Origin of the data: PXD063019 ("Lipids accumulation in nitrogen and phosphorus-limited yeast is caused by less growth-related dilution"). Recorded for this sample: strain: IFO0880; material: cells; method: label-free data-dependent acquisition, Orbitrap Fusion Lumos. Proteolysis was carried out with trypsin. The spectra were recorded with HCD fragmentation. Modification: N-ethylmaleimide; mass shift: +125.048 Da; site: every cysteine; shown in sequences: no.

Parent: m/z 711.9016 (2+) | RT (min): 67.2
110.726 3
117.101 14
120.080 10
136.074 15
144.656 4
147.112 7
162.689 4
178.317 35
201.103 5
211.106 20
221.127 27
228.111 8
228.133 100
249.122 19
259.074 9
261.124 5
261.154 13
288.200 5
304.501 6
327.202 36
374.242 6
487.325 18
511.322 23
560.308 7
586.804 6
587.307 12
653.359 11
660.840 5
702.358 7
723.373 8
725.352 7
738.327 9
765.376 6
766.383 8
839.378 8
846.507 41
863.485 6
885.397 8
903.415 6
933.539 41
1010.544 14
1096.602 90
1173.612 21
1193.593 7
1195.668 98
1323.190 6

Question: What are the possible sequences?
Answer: VQVYSPYVLINK - firm, 99%

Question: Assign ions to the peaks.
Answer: 147.112 y1+; 261.154 y2+; 374.242 y3+; 487.325 y4+; 846.507 y7+; 933.539 y8+; 1096.602 y9+; 1195.668 y10+; 228.133 b2+; 327.202 b3+; 653.359 y11-H2O++; 211.106 b2-NH3+; 261.124 internal-PY; 136.074 immonium Y

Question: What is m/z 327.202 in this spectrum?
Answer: m/z 327.202 is labelled b3+, which refers to the first 3 residues (VQV), charge 1+.

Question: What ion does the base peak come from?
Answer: Ion b2+ is the peak at m/z 228.133: the first 2 residues (VQ), charge 1+.

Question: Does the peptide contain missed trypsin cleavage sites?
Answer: Zero.